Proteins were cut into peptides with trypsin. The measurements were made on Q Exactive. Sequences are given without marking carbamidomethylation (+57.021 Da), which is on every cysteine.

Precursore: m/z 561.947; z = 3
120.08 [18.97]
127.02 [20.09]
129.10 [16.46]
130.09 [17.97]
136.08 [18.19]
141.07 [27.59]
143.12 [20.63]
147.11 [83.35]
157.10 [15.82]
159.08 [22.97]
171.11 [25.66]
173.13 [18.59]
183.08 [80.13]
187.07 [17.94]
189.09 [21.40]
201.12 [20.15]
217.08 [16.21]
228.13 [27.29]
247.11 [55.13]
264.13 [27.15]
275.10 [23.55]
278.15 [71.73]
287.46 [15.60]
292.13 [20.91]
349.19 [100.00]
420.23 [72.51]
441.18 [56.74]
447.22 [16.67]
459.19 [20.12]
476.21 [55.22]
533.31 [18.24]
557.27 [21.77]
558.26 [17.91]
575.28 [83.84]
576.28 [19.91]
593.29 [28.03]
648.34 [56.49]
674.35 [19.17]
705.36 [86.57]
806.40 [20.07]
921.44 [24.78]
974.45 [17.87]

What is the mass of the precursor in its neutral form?
By the relation M = (m/z − 1.00728) × 3, M is 1682.819 Da.

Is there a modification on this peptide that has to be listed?
Nope.

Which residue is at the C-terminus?
K, that is, lysine.

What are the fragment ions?
mz,ion
147.11,y1
278.15,y2
349.19,y3
420.23,y4
533.31,y5
648.34,y6
705.36,y7
806.40,y8
921.44,y9
292.13,b2
593.29,b5
129.10,y1-H2O
130.09,y1-NH3
275.10,b2-NH3
476.21,b4-H2O
575.28,b5-H2O
674.35,b6-H2O
264.13,a2
141.07,int. TG-H2O
143.12,int. VA-CO
159.08,int. TG
171.11,int. VA
173.13,int. TV-CO
187.07,int. AD
189.09,int. DT-CO
201.12,int. TV
217.08,int. DT
136.08,immonium Y

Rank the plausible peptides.
1. QYTTVVADTGDIAAMK, probability 0.99

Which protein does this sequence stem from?
Transaldolase B (talB, P0A871), residues 10 to 25.